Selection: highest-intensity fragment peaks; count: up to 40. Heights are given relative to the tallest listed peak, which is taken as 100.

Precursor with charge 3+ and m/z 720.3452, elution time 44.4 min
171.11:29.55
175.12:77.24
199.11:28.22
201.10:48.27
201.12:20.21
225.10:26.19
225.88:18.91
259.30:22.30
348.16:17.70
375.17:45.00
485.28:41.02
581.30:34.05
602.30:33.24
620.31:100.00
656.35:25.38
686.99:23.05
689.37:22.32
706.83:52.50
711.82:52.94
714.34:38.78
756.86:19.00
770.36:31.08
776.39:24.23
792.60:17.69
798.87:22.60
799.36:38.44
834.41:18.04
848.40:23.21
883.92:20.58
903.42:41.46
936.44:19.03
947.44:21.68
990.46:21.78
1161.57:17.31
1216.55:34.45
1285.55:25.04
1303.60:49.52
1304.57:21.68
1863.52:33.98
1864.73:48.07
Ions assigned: 175.12 (y1+ +R); 620.31 (y5+); 199.11 (b2+ +TP); 903.42 (b8+); 990.46 (b9+ +S); 1216.55 (b11+ +PE); 1303.60 (b12+ +S); 770.36 (b14++ +HV); 798.87 (b15++ +G); 848.40 (b16++ +V); 883.92 (b17++ +A); 375.17 (y2-H2O+); 1285.55 (b12-H2O+); 711.82 (b13-H2O++); 171.11 (a2+); 714.34 (precursor-H2O+++); 225.10 (internal SH); 799.36 (b15++ iso1)
First choice: TPTNARFDSPESHVGVAW[Dioxidation]R (probable)
PTMs: dioxidation on W18; Chemical formula: C93H139N29O31; Monoisotopic mass: 2158.0192 Da; Mass error: -2.5 ppm; Explained intensity: 54%; Cleavages seen: 10 of 18; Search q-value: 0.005; From protein: Cystathionine beta-synthase (CBS, P35520); Residues: 191-209; Protein's organism: Homo sapiens; Order taken from the database: T1-P2, T3-D8, P10-E11, H13-V14

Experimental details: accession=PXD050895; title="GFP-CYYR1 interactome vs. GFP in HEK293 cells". The biological source of the sample is Homo sapiens. Sample details: strain: HEK293; material: cell lysate; extract: GFP-Trap affinity pull-down. Digestion: trypsin. Peptides were fragmented with HCD and the spectra were recorded on Q Exactive HF-X.